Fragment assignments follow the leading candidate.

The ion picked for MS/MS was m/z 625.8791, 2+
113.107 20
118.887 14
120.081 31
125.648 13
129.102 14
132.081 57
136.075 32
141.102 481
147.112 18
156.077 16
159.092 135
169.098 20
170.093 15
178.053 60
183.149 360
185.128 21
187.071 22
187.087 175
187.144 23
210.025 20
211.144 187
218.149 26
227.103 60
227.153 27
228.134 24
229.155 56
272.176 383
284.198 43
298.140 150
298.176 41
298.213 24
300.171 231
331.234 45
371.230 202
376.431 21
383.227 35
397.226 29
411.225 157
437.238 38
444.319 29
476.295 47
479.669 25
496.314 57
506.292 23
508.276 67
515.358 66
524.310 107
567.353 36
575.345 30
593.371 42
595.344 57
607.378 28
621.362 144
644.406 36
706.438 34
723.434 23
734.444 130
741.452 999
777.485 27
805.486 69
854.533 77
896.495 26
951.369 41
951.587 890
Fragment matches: {"y7": 741.452, "y9": 951.587, "a2": 272.176, "int PL-CO": 183.149, "b2": 300.171, "y7^2+": 371.230, "int PL": 211.144, "int LPEA": 411.225, "int PEA": 298.140, "int PLPEAL": 621.362, "imm(W)": 159.092, "int PEALL": 524.310, "y8": 854.533, "int PLPEA": 508.276, "y5": 515.358, "int PE": 227.103, "int PEALLA": 595.344, "y9^2+": 476.295, "y3": 331.234, "int PLPE": 437.238, "y6": 644.406, "y4": 444.319, "b3": 397.226, "y2": 218.149, "int ALL": 298.213, "y7-H2O": 723.434, "int AL": 185.128, "y1": 147.112, "y1-H2O": 129.102}
Hits:
#1 LWPLPEALLAK, firm
PTMs: none; Chemical formula: C62H99N13O14; Error: +0.2 ppm; Share of listed intensity explained: 72%; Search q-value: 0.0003; Protein: Transducin beta-like protein 3 (Tbl3, Q8C4J7); Position in protein: 448-458; Taxon: Mus musculus

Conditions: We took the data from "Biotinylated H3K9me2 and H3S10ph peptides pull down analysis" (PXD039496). The sample is from Mus musculus. Sample conditions: strain: EGFP-SSC cell line; material: spermatogonial stem cell lysate; treatment: H3S10ph peptide bait; time: 48 h differentiation co-culture; extract: biotin-streptavidin peptide pull-down, on-bead digest. Protease: trypsin. The instrument in this experiment was Orbitrap Fusion Lumos. Note that fragments of known charge are reported as if singly charged.